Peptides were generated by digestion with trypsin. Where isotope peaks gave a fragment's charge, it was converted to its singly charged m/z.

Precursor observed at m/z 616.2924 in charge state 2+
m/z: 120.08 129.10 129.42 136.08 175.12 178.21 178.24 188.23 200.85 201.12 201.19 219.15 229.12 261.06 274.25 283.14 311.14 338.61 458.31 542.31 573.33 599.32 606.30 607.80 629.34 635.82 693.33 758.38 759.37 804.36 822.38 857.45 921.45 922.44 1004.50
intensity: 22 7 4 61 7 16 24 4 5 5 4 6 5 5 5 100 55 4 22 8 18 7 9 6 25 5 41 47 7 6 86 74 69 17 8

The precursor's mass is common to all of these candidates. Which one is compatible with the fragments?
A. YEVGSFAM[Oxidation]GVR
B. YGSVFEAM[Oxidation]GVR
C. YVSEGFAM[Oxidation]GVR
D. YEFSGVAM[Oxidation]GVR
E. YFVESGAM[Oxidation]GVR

Option E, YFVESGAM[Oxidation]GVR. Matched b and y fragment ions: 1 for A, 1 for B, 1 for C, 1 for D and 6 for E.

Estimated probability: 99%
Identified fragments:
m/z 120.08: imm(F)
m/z 136.08: imm(Y)
m/z 175.12: y1
m/z 201.12: internal VE-CO
m/z 229.12: internal VE
m/z 283.14: a2
m/z 311.14: b2
m/z 542.31: y6-CH4SO
m/z 606.30: y6
m/z 629.34: y7-CH4SO
m/z 693.33: y7
m/z 758.38: y8-CH4SO
m/z 804.36: y8-H2O
m/z 822.38: y8
m/z 857.45: y9-CH4SO
m/z 921.45: y9